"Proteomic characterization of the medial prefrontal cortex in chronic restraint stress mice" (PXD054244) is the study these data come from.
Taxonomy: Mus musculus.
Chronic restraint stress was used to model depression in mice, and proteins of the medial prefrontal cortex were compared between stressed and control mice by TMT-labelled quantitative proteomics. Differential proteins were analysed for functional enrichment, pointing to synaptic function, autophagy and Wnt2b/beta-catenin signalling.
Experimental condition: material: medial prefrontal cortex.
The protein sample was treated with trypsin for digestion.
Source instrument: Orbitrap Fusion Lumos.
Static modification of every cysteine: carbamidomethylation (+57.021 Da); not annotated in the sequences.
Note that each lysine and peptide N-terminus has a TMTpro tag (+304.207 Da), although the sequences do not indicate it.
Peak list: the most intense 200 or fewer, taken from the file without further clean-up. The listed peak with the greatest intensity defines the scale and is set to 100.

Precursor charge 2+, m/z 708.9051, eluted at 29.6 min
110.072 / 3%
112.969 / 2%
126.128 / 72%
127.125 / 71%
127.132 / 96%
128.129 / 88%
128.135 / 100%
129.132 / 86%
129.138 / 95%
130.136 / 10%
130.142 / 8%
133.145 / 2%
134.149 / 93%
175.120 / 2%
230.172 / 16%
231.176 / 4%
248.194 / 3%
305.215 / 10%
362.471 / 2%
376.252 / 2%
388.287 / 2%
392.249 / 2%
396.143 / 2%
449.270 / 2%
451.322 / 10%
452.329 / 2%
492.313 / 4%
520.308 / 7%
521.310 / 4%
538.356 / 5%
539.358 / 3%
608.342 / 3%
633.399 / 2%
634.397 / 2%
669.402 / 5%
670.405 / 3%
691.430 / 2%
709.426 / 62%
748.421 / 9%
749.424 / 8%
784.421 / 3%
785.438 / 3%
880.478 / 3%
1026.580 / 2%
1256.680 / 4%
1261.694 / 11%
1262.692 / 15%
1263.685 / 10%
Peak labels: [(126.13, "tag reporter"), (127.13, "tag reporter"), (127.13, "tag reporter"), (128.13, "tag reporter"), (128.14, "tag reporter"), (129.13, "tag reporter"), (129.14, "tag reporter"), (130.14, "tag reporter"), (130.14, "tag reporter"), (133.15, "tag reporter"), (134.15, "tag reporter"), (305.22, "tag ion"), (392.25, "b1"), (449.27, "b2"), (451.32, "y1"), (452.33, "y1 iso1"), (492.31, "a3"), (520.31, "b3"), (521.31, "b3 iso1"), (538.36, "y2"), (539.36, "y2 iso1"), (633.40, "b4"), (669.40, "y3"), (670.41, "y3 iso1"), (748.42, "b5"), (749.42, "b5 iso1"), (784.42, "y4"), (880.48, "y5-NH3")]
Best candidate: SGAIDMSK (0.99)
Modifications: only the fixed ones
Chemical formula: C48[13C]14H107N11[15N]4O19S
Error: +1.2 ppm
Intensity explained: 84%
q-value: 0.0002
Measured neutral mass: 1415.796 Da